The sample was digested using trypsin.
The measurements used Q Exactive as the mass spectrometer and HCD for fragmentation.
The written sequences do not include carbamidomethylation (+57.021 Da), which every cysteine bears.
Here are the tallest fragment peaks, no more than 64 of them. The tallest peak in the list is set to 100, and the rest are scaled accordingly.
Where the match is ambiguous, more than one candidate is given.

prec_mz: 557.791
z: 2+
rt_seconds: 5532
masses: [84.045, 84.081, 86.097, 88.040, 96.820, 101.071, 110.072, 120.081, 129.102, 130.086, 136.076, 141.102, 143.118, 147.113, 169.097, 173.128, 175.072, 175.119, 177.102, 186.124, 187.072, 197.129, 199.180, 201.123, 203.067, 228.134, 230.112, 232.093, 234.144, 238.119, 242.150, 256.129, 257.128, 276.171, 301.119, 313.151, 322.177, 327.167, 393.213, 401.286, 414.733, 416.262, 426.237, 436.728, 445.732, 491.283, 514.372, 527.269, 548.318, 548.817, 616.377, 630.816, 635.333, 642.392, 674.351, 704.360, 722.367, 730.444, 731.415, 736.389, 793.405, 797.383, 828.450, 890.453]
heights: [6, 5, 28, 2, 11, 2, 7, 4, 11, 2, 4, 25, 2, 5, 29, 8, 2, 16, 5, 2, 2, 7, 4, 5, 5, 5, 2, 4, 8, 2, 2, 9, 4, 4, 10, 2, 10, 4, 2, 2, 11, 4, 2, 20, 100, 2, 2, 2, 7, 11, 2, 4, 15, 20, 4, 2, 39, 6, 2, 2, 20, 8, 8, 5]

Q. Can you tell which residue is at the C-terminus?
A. K, that is, lysine.

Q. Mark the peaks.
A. 147.113: y1 | 234.144: y2 | 491.283: y5 | 635.333: y7 | 722.367: y8 | 793.405: y9 | 890.453: y10 | 445.732: y10++ | 322.177: b3 | 393.213: b4 | 129.102: y1-H2O | 130.086: y1-NH3 | 704.360: y8-H2O | 436.728: y10-H2O++ | 84.045: a1 | 197.129: a2 | 141.102: internal-PA-CO | 169.097: internal-PA | 173.128: internal-SL-CO | 201.123: internal-SL | 232.093: internal-SGS | 238.119: internal-PAS-H2O | 256.129: internal-PAS | 313.151: internal-PASG | 84.081: imm K-NH3 | 86.097: imm L/I | 101.071: imm Q

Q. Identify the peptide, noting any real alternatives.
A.
  (pyro)-QIPASGSGSLSK (confidence 99%)

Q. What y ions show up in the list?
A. y1, y2, y5, y7, y8, y9 and y10.